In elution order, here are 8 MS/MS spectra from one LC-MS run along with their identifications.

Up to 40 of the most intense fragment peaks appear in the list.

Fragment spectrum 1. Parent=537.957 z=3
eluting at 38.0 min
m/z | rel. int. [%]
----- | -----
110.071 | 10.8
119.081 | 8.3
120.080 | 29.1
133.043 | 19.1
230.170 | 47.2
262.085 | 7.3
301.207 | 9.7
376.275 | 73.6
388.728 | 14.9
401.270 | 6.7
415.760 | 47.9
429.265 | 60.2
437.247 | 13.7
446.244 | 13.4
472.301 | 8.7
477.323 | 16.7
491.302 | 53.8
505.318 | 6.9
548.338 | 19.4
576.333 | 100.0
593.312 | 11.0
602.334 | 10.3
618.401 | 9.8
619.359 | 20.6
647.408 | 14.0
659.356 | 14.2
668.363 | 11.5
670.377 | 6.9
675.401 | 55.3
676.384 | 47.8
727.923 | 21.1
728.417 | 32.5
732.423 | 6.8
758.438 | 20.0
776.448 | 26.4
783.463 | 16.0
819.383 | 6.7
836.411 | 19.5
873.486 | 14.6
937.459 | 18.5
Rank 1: (tmt)-AQFVTC(cam)GQDK(tmt)
Certainty: almost certain
Theoretical neutral mass: 1610.8492 Da; Cleavages seen: 9 of 9; Protein: EMAP like 2 (EML2, A0ABI8AKQ9); Measured neutral mass: 1610.849 Da
What each peak is: b3 (576.333), y1 (376.275), b2 (429.265), b4 (675.401), y2 (491.302), y4 (676.384), whole tag (230.170), Imm-F (120.080), b5 (776.448), y3 (619.359), b5-H2O (758.438), y5 (836.411), a3 (548.338), Imm-C(cam) (133.043), y6 (937.459), y4-NH3 (659.356), a4 (647.408), y3-NH3 (602.334), b1 (301.207), int. TC(cam) (262.085), a2 (401.270), y5-NH3 (819.383)

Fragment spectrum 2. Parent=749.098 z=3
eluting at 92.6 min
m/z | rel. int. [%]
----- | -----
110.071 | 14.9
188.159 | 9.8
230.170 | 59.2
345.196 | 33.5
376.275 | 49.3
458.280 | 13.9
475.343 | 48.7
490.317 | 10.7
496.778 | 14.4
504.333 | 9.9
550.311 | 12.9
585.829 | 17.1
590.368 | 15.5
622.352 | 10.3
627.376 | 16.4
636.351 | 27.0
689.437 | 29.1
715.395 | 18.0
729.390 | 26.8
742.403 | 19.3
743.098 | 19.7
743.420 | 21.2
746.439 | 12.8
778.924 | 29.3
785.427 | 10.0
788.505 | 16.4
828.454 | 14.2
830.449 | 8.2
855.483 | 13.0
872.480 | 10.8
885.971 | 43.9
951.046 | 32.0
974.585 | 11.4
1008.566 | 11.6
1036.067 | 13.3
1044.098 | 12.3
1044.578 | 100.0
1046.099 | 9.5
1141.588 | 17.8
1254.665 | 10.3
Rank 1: (tmt)-DGPGGK(tmt)EATWVVDVK(tmt)
Certainty: almost certain
Theoretical neutral mass: 2244.2723 Da; Cleavages seen: 9 of 14; Protein: Sterol carrier protein 2 (SCP2, A0ABI7ZBT2); Measured neutral mass: 2244.272 Da
What each peak is: whole tag (230.170), y1 (376.275), y2 (475.343), b13 2+ (885.971), b1 (345.196), y14 2+ (951.046), b11 2+ (778.924), y4 (689.437), b9 2+ (636.351), b10 2+ (729.390), precursor-NH3 3+ (743.420), precursor-H2O 3+ (743.098), b8 2+ (585.829), y5 (788.505), y3 (590.368), b12 2+ (828.454), b7 2+ (550.311), y6 (974.585), b9-NH3 (1254.665)

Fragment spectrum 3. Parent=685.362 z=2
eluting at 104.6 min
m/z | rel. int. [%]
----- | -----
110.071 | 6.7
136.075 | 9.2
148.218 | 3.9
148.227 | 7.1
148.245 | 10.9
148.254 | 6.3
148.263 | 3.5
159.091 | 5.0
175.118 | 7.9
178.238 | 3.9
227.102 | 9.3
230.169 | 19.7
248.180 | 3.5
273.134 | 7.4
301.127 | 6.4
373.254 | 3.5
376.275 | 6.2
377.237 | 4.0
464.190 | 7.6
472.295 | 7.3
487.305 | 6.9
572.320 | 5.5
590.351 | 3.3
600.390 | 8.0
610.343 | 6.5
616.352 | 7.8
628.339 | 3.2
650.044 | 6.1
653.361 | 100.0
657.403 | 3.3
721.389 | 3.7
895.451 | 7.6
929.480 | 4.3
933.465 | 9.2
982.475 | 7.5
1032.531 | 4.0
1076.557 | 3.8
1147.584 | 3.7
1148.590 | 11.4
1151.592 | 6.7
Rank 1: (tmt)-FVNMM(ox)EVVR
Certainty: highly likely
Alternatives: (tmt)-FVNM(ox)MEVVR, less likely
Theoretical neutral mass: 1368.7097 Da; Cleavages seen: 5 of 8; Protein: Glutathione hydrolase (GGT1, A0ABI7Z0N0); Measured neutral mass: 1368.709 Da
What each peak is, assuming the first: precursor-CH4SO 2+ (653.361), whole tag (230.169), b6-CH4SO (933.465), y1 (175.118), y8-CH4SO (929.480), b1 (377.237), b7-CH4SO (1032.531), b4 (721.389), y3 (373.254), b3 (590.351)

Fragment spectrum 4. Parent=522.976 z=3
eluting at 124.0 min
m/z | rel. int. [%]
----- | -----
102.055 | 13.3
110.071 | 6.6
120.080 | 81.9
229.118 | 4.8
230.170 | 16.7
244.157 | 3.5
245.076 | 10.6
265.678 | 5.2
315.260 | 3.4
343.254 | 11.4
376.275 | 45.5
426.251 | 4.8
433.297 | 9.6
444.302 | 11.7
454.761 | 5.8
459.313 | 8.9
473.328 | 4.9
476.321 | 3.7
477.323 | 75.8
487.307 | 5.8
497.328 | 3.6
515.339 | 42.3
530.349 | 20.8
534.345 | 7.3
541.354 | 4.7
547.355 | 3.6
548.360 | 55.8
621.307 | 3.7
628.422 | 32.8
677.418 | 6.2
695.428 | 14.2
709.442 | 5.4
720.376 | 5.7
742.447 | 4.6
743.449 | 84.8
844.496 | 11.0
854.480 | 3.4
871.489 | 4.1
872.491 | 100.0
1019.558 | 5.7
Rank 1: (tmt)-ITALDEFATK(tmt)
Certainty: almost certain
Theoretical neutral mass: 1565.9071 Da; Cleavages seen: 9 of 9; Protein: Spectrin alpha, non-erythrocytic 1 (SPTAN1, A0ABI8AFI9); Measured neutral mass: 1565.906 Da
What each peak is: b6 (872.491), b5 (743.449), Imm-F (120.080), y2 (477.323), y3 (548.360), y1 (376.275), b3 (515.339), b4 (628.422), y3-H2O (530.349), whole tag (230.170), y4 (695.428), Imm-E (102.055), b2 (444.302), b1 (343.254), a6 (844.496), int. DE (245.076), y2-H2O (459.313), y4-H2O (677.418), b7 (1019.558), y3-H2O 2+ (265.678), int. LD (229.118), b3-H2O (497.328), a1 (315.260), b6-H2O (854.480)

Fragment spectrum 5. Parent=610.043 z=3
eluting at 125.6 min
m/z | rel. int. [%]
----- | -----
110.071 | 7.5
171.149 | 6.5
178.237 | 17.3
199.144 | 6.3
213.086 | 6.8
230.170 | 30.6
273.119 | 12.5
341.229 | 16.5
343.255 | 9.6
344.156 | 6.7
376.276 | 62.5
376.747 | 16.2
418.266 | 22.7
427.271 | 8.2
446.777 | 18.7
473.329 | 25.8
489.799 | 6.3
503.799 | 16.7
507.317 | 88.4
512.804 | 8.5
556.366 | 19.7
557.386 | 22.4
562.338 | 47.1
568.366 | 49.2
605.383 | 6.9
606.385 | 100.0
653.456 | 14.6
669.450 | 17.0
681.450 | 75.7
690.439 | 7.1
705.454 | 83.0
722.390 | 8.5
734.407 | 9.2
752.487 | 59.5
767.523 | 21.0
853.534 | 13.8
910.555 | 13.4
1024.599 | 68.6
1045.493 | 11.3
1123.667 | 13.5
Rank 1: (tmt)-LGPALATGNVVVMK(tmt)
Certainty: almost certain
Theoretical neutral mass: 1827.1058 Da; Cleavages seen: 11 of 13; Protein: Aldehyde dehydrogenase domain-containing protein (ALDH2, A0ABI8ADG5); Measured neutral mass: 1827.107 Da
What each peak is: y3 (606.385), y2 (507.317), y4 (705.454), b5 (681.450), b9 (1024.599), y1 (376.276), b6 (752.487), b4 (568.366), whole tag (230.170), a5 (653.456), b7 (853.534), b10 (1123.667), b8 (910.555), int. TGN (273.119), b1 (343.255), int. ATGN (344.156), int. VV-CO (171.149), int. VV (199.144)

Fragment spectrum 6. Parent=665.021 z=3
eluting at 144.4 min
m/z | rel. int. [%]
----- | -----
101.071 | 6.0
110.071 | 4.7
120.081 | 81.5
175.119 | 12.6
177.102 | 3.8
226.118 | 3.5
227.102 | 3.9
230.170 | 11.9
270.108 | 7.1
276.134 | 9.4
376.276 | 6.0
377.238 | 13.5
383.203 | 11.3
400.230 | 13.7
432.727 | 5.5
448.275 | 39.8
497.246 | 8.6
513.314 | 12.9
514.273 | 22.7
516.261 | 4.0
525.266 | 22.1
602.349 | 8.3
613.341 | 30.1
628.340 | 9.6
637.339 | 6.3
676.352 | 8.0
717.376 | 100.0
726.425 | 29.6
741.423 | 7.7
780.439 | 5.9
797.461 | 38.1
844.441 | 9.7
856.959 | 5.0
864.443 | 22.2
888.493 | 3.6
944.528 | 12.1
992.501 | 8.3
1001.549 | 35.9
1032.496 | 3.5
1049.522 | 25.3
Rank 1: (tmt)-FAPGDFQGFALVNPQR
Certainty: almost certain
Theoretical neutral mass: 1992.0420 Da; Cleavages seen: 13 of 15; Protein: Heparan sulfate proteoglycan 2 (HSPG2, A0ABI8AJX6); Measured neutral mass: 1992.041 Da
What each peak is: b5 (717.376), Imm-F (120.081), b2 (448.275), y7 (797.461), y9 (1001.549), y5 (613.341), y6 (726.425), b8 (1049.522), y4 (514.273), b6 (864.443), y3 (400.230), b1 (377.238), y1 (175.119), y8 (944.528), whole tag (230.170), y3-NH3 (383.203), int. FQ (276.134), y4-NH3 (497.246), b4 (602.349), b7 (992.501), int. PGD (270.108), Imm-Q (101.071), y7-NH3 (780.439), b8-NH3 (1032.496), int. PQ (226.118)

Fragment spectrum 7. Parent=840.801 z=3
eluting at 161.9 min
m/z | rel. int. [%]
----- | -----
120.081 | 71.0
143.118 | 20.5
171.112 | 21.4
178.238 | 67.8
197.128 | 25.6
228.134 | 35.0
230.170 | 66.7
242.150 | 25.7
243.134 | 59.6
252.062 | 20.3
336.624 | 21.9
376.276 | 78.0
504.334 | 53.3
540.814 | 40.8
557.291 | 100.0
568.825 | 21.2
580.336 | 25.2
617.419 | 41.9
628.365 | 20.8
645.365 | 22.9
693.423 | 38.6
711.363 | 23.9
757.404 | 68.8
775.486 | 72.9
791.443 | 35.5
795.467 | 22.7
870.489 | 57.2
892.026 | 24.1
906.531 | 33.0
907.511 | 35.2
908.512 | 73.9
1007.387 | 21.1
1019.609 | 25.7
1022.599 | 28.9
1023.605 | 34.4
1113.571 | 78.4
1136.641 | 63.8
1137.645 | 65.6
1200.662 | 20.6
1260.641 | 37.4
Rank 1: (tmt)-NGQVELNEFLQLMSAIQK(tmt)
Certainty: almost certain
Theoretical neutral mass: 2519.3823 Da; Cleavages seen: 11 of 17; Protein: Glycerol-3-phosphate dehydrogenase, mitochondrial (GPD2, A0ABI7ZWU8); Measured neutral mass: 2519.381 Da
What each peak is: b8 (1113.571), y1 (376.276), y5 (775.486), Imm-F (120.081), b5 (757.404), whole tag (230.170), b6 (870.489), y2 (504.334), y3 (617.419), b9 (1260.641), y6 (906.531), y7 (1019.609), b4 (628.365)

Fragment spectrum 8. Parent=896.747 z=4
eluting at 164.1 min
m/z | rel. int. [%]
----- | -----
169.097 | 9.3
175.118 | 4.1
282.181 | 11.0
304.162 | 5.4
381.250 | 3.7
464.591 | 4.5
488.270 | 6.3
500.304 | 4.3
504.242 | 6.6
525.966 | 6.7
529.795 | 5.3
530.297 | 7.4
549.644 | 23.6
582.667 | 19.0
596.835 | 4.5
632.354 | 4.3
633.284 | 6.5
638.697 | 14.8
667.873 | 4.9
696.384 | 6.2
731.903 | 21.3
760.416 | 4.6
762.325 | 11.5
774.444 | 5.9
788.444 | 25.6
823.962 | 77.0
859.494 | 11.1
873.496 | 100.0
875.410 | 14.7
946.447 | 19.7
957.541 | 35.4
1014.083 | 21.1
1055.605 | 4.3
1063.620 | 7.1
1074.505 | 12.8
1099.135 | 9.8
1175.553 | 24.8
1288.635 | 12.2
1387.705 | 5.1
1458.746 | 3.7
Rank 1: (tmt)-RDELLAQHAAGALAVPALVAVLTQAIEEAEER
Certainty: almost certain
Theoretical neutral mass: 3582.9572 Da; Cleavages seen: 23 of 31; Protein: Epiplakin 1 (EPPK1, A0ABI7VST6); Measured neutral mass: 3582.959 Da
What each peak is: b15 2+ (873.496), b14 2+ (823.962), b17 2+ (957.541), b13 2+ (788.444), y10 (1175.553), b14 3+ (549.644), b12 2+ (731.903), b18 2+ (1014.083), y8 (946.447), b15 3+ (582.667), b17 3+ (638.697), y7 (875.410), y9 (1074.505), y11 (1288.635), y6 (762.325), int. PAL (282.181), b20 2+ (1099.135), int. PA (169.097), b19 2+ (1063.620), b13 3+ (525.966), y4 (504.242), y5 (633.284), b12 3+ (488.270), b11 2+ (696.384), y2 (304.162), y12 (1387.705), b10 2+ (667.873), b8 2+ (596.835), b11 3+ (464.591), b7 (1055.605), b9 2+ (632.354), y1 (175.118), y13 (1458.746), int. LAVP (381.250)

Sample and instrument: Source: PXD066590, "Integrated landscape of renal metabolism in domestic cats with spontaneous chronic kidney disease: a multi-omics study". This one is from Felis catus. Tissue bead-beaten in RIPA, spiked with beta-lactoglobulin, reduced, alkylated, acetone precipitated, trypsin/Lys-C digested, TMT 6-plex labelled, pooled, RP and SCX cleaned; nanoLC-MS/MS on Orbitrap Fusion Lumos, three injections per TMT set. The sample: material: kidney medulla. Enzyme used for proteolysis: trypsin. Measured on Orbitrap Fusion Lumos.